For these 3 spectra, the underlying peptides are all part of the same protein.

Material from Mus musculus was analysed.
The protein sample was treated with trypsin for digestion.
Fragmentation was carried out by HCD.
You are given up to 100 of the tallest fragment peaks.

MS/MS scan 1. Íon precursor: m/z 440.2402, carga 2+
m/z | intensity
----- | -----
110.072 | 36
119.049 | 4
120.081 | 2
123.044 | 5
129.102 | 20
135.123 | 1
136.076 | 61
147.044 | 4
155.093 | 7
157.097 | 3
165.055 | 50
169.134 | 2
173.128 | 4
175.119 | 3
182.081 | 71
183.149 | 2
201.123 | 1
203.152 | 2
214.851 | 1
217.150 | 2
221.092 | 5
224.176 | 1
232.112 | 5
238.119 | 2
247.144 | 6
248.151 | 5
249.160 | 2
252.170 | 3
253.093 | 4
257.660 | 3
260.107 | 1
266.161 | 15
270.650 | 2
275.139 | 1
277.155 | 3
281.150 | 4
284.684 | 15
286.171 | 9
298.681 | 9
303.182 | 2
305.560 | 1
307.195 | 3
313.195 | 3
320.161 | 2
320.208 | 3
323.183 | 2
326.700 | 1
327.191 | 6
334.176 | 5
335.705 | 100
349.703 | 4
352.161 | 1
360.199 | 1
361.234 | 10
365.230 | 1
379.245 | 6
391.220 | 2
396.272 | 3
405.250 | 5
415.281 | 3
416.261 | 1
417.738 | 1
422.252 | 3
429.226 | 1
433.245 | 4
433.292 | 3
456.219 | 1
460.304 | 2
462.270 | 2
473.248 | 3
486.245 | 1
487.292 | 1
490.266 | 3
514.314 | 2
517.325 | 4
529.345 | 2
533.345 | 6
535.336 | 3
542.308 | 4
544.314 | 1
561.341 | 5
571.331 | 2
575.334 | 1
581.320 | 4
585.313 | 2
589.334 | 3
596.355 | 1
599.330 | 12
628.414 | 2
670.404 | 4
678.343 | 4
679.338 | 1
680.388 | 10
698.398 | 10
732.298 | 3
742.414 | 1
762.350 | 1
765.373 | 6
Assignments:
- 182.081: y1 +Y
- 281.150: y2 +V
- 742.414: y6
- 266.161: b2 +HK
- 379.245: b3 +L
- 542.308: b4 +Y
- 599.330: b5 +G
- 698.398: b6 +V
- 349.703: b6^2
- 320.161: y3-H2O
- 248.151: b2-H2O
- 361.234: b3-H2O
- 581.320: b5-H2O
- 680.388: b6-H2O
- 514.314: a4
- 571.331: a5
- 670.404: a6
- 334.176: internal-LYG
- 405.250: internal-KLY
- 433.245: internal-LYGV
- 462.270: internal-KLYG
- 110.072: Imm-H
- 136.076: Imm-Y
Possible peptides: {"HKLYGVY": "confident, 98%"}

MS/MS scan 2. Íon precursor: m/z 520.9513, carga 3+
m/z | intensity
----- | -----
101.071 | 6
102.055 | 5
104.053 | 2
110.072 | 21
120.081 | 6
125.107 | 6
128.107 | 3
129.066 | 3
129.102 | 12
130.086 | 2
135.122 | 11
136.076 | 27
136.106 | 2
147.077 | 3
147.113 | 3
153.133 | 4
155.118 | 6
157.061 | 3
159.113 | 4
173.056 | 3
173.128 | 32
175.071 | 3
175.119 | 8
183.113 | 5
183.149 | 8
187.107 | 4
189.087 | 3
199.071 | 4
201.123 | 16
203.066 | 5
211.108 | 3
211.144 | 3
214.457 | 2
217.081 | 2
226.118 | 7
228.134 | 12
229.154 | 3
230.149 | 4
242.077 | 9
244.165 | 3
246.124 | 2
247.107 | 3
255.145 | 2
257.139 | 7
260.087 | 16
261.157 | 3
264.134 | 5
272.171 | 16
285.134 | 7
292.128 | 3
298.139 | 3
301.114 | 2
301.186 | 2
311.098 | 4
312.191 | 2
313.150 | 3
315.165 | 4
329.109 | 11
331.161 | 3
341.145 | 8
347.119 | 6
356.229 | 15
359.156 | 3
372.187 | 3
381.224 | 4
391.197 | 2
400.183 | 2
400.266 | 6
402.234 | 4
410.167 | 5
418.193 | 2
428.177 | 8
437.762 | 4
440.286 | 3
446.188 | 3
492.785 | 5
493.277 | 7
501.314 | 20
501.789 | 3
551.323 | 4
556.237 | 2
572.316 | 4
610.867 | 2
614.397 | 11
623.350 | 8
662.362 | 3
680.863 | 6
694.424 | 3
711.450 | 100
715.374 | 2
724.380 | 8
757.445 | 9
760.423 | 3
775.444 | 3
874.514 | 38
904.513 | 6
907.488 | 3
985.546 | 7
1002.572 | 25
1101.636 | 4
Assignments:
- 175.119: y1 +R
- 272.171: y2 +P
- 400.266: y3 +K
- 501.314: y4 +T
- 614.397: y5 +I
- 711.450: y6 +P
- 356.229: y6^2
- 874.514: y7 +Y
- 437.762: y7^2
- 1002.572: y8 +Q
- 501.789: y8^2
- 1101.636: y9 +V
- 551.323: y9^2
- 623.350: y11^2 +GS
- 680.863: y12^2 +D
- 724.380: y13^2 +S
- 201.123: b2 +LS
- 255.145: y2-NH3
- 694.424: y6-NH3
- 985.546: y8-NH3
- 492.785: y8-H2O^2
- 493.277: y8-NH3^2
- 715.374: y13-H2O^2
- 183.113: b2-H2O
- 298.139: b3-H2O
- 173.128: a2
- 159.113: internal-SV-CO
- 173.056: internal-DG
- 175.071: internal-SD-CO
- 183.149: internal-PI-CO
- 187.107: internal-SV
- 203.066: internal-SD
- 211.144: internal-PI
- 228.134: internal-VQ
- 230.149: internal-TK
- 242.077: internal-SDG-H2O
- 260.087: internal-SDG
- 264.134: internal-QY-CO
- 292.128: internal-QY
- 312.191: internal-PIT
- 315.165: internal-SVQ
- 347.119: internal-SDGS
- 359.156: internal-DGSV
- 372.187: internal-GSVQ
- 391.197: internal-VQY
- 440.286: internal-PITK
- 101.071: Imm-Q
- 136.076: Imm-Y
Possible peptides: {"LSDGSVQYPITKPR": "confident, 99%"}

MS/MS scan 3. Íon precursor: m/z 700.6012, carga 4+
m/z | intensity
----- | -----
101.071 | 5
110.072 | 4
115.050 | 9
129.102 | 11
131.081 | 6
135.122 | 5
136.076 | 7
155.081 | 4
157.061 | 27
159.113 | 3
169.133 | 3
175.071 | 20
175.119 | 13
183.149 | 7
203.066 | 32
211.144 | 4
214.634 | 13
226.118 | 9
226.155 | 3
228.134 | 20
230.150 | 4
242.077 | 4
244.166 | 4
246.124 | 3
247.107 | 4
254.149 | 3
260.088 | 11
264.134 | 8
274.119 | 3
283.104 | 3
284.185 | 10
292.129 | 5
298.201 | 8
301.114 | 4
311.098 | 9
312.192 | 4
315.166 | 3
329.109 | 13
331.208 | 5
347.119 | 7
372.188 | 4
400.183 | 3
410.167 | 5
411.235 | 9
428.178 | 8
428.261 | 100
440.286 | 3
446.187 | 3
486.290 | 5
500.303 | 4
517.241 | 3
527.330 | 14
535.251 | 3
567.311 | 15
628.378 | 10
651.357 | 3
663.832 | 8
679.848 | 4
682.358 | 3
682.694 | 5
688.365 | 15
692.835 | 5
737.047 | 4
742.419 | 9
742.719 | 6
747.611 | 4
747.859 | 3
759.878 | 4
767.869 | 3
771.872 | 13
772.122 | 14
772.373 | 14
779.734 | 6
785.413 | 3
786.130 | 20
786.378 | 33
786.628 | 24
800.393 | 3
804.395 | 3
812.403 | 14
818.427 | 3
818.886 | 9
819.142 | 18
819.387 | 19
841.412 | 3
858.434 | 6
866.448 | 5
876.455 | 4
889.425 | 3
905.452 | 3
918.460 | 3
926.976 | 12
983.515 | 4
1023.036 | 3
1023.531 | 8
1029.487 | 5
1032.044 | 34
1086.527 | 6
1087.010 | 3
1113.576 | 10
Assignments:
- 175.119: y1 +R
- 331.208: y3 +GV
- 428.261: y4 +P
- 214.634: y4^2
- 527.330: y5 +V
- 628.378: y6 +T
- 742.419: y7 +N
- 812.403: y15^2
- 876.455: y16^2 +K
- 926.976: y17^2 +T
- 983.515: y18^2 +I
- 1032.044: y19^2 +P
- 688.365: y19^3
- 1113.576: y20^2 +Y
- 742.719: y20^3
- 785.413: y21^3 +Q
- 818.427: y22^3 +V
- 866.448: y24^3 +GS
- 203.066: b2 +SD
- 260.088: b3 +G
- 347.119: b4 +S
- 446.187: b5 +V
- 1029.487: b19^2
- 411.235: y4-NH3
- 918.460: y17-NH3^2
- 1023.036: y19-H2O^2
- 1023.531: y19-NH3^2
- 242.077: b3-H2O
- 329.109: b4-H2O
- 428.178: b5-H2O
- 175.071: a2
- 115.050: internal-GG
- 155.081: internal-PG
- 183.149: internal-PI-CO
- 211.144: internal-PI
- 226.155: internal-KP
- 228.134: internal-VQ
- 230.150: internal-TK
- 254.149: internal-VPG
- 264.134: internal-QY-CO
- 292.129: internal-QY
- 312.192: internal-PIT
- 315.166: internal-SVQ
- 372.188: internal-GSVQ
- 440.286: internal-PITK
- 101.071: Imm-Q
- 136.076: Imm-Y
Possible peptides: {"SDGSVQYPITKPREPC[Carbamidomethyl]GGQNTVPGVR": "confident, 99%"}

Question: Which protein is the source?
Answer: Hyaluronan and proteoglycan link protein 1 (Hapln1, Q9QUP5).

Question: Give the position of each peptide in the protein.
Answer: LSDGSVQYPITKPR (212-225), SDGSVQYPITKPREPCGGQNTVPGVR (213-238), HKLYGVY (344-350).

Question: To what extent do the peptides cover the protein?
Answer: 10% (34 of 356 residues).